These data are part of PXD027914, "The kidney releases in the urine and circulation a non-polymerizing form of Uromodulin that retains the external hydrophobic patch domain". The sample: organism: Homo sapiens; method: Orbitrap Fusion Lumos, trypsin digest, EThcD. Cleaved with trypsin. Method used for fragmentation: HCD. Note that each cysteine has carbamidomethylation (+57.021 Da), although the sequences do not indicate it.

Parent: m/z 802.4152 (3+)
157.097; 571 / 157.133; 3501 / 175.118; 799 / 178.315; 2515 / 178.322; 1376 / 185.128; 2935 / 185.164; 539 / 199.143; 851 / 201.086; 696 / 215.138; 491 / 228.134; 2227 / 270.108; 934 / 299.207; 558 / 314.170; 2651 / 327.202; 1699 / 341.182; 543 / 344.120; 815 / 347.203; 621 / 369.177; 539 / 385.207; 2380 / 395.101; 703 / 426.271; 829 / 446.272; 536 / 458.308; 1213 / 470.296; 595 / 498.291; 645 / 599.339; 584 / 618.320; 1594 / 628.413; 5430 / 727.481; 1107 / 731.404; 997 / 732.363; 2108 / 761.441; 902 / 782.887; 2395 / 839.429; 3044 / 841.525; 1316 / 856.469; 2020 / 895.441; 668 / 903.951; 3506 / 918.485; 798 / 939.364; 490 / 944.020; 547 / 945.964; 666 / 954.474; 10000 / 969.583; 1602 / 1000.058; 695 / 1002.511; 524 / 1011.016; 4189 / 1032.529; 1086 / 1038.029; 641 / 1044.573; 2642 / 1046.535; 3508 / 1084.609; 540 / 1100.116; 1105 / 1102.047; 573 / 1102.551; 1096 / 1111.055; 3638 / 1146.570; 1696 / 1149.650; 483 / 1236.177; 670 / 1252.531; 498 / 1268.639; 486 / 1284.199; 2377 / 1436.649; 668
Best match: ALEALTELTGDNADQNVGIAVLR with a sodium ion in place of a proton (+21.982 Da); the site is not settled
Estimated probability: 90%
Observed mass: 2404.224 Da
Fragment ions: 175.118 (y1) | 458.308 (y4) | 628.413 (y6) | 727.481 (y7) | 841.525 (y8) | 969.583 (y9) | 1084.609 (y10) | 732.363 (y14^2) | 782.887 (y15^2) | 839.429 (y16^2) | 903.951 (y17^2) | 954.474 (y18^2) | 1011.016 (y19^2) | 1046.535 (y20^2) | 1111.055 (y21^2) | 185.128 (b2) | 314.170 (b3) | 385.207 (b4) | 498.291 (b5) | 599.339 (b6) | 1436.649 (b14) | 895.441 (y17-NH3^2) | 945.964 (y18-NH3^2) | 1002.511 (y19-NH3^2) | 1038.029 (y20-NH3^2) | 1102.047 (y21-H2O^2) | 1102.551 (y21-NH3^2) | 157.133 (a2) | 470.296 (a5) | 157.097 (int VG) | 201.086 (int EA) | 215.138 (int LT)